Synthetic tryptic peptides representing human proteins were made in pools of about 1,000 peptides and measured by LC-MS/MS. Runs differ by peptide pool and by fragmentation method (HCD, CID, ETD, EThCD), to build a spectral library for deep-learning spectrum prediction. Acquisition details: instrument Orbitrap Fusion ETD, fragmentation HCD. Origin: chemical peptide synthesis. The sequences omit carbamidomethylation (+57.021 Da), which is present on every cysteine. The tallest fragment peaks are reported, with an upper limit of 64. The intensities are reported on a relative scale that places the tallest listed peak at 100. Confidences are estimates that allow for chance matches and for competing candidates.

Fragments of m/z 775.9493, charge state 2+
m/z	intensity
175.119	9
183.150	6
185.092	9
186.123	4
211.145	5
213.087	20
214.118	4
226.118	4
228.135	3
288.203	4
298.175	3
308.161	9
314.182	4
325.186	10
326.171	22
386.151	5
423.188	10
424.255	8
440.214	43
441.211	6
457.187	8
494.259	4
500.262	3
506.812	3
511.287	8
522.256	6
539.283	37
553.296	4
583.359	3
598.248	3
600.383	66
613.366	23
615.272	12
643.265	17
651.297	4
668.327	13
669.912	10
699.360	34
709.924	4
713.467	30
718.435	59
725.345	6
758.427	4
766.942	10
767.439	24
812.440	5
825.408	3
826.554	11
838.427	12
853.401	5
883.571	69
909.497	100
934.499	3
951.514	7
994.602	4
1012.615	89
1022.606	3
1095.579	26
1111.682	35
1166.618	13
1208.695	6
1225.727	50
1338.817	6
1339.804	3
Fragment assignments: {"y1": 175.12, "y2": 288.20, "y5": 600.38, "y6": 713.47, "y7": 826.55, "y8": 883.57, "y9": 1012.62, "y9(2+)": 506.81, "y10": 1111.68, "y11": 1225.73, "y11(2+)": 613.37, "y12": 1338.82, "y12(2+)": 669.91, "y13(2+)": 718.44, "b2": 213.09, "b3": 326.17, "b4": 440.21, "b5": 539.28, "b6": 668.33, "b7": 725.35, "b8": 838.43, "b9": 951.51, "y5-17": 583.36, "y9-18": 994.60, "y11-17": 1208.70, "y13-17(2+)": 709.92, "b3-18": 308.16, "b4-17": 423.19, "b5-17": 522.26, "b6-17": 651.30, "a2": 185.09, "a3": 298.18, "a5": 511.29, "precursor-18(2+)": 766.94, "precursor-17(2+)": 767.44, "int(PI-28)": 183.15, "int(NV-28)": 186.12, "int(PI)": 211.15, "int(NV)": 214.12, "int(IN)": 228.14, "int(PIN)": 325.19, "int(PINV)": 424.26, "int(PINVE)": 553.30, "b4 iso1": 441.21, "y12 iso1": 1339.80}
Best candidate: DPINVEGLLPSKIR (very strong)
Modifications: none; Theoretical neutral mass: 1549.8828 Da; Precursor error: +0.8 ppm; Intensity explained: 75%; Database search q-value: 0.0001; Precursor neutral mass: 1549.884 Da
Probably co-isolated: GPACAWPLPGPCLR (2+), giving b3 226.12, b4 386.15, b5 457.19, b6 643.27, y6 699.36, y7 812.44, b8 853.40, y8 909.50, y9 1095.58, y10 1166.62